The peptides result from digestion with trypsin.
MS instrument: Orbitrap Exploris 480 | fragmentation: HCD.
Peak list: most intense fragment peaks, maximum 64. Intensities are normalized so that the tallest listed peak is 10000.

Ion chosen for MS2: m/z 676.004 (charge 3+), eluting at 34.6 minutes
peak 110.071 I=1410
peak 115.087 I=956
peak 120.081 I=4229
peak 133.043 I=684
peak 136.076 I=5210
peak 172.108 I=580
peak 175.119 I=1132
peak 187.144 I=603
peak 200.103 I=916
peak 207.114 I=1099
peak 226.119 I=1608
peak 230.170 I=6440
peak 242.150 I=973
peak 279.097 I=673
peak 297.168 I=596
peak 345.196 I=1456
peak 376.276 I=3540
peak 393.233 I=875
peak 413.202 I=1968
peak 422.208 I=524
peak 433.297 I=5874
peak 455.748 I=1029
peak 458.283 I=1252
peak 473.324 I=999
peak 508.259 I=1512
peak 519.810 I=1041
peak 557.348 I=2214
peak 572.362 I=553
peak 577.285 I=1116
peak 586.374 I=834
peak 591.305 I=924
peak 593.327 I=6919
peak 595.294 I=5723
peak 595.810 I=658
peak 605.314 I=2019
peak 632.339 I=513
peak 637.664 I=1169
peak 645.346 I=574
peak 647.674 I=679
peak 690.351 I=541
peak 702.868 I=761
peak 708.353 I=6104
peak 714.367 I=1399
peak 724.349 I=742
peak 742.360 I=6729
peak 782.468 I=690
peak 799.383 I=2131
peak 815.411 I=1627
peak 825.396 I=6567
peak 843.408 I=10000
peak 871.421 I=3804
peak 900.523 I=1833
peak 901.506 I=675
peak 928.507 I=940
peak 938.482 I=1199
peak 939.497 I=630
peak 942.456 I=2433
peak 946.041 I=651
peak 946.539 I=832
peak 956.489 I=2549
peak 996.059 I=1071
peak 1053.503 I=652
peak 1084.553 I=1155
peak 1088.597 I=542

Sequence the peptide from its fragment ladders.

The precursor at m/z 676.004 with charge 3+ has a neutral mass of 2024.990 Da.

y ions in order from the C-terminus, measured from water plus a proton (19.018):
y1 376.276: +357.258 = K(+229.16)
y2 433.297: +57.021 = G
y3 593.327: +160.030 = C(+57.02)
y4 708.353: +115.026 = D
y5 871.421: +163.068 = Y
y6 942.456: +71.035 = A
Taking the last y ion from MH+ leaves 1083.54 = a gap of unknown composition

b ladder from the N-terminus, baseline proton = 1.007:
b1 345.196: +344.189 = D with the terminal +229.16
b2 508.259: +163.063 = Y
b3 595.294: +87.035 = S
b4 742.360: +147.066 = F
b5 843.408: +101.048 = T
b6 956.489: +113.081 = L/I
b7 1084.553: +128.064 = Q

Record: peptide (tmt)-DYSFTIQAYDC(cam)GK(tmt), matched; mass 2024.992 Da, calculated. Note that the steps do not separate L from I.

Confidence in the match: very strong, 99%
Assignments: immonium F 120.081, immonium C(cam) 133.043, immonium Y 136.076, int. QA-CO 172.108, int. QA 200.103, whole tag 230.170, int. IQ 242.150, int. YD 279.097, y3^2 297.168, b1 345.196, y1 376.276, y2 433.297, b2 508.259, b3-H2O 577.285, y3 593.327, b3 595.294, y4-H2O 690.351, y4 708.353, a4 714.367, b4-H2O 724.349, b4 742.360, a5 815.411, b5-H2O 825.396, b5 843.408, y5 871.421, b6-H2O 938.482, y6 942.456, b6 956.489, b7 1084.553